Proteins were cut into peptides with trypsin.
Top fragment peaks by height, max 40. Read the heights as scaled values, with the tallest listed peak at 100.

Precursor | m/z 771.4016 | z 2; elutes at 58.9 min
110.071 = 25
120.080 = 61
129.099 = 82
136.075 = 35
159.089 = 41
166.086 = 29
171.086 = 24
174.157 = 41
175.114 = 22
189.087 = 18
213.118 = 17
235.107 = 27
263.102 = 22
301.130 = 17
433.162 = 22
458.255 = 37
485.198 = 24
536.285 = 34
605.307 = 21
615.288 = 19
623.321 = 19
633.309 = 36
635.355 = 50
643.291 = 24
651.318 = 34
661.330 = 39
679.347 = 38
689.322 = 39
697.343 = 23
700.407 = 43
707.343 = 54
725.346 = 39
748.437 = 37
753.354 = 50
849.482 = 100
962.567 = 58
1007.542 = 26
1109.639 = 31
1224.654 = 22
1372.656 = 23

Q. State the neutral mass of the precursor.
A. The calculation (m/z − 1.00728) × 2 returns 1540.789 Da.

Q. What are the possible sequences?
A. STEDFLTLVYTPR (highly likely, 90%)

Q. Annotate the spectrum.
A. 120.080 Imm-F, 136.075 Imm-Y, 189.087 b2, 433.162 b4, 536.285 y4, 635.355 y5, 748.437 y6, 849.482 y7, 962.567 y8, 1109.639 y9, 1224.654 y10

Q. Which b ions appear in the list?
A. b2 and b4.

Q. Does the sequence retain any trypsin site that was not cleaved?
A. None.

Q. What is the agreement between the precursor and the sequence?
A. Calculation gives m/z 771.3959, hence an error of +7.3 ppm.

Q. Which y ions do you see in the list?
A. y4, y5, y6, y7, y8, y9 and y10.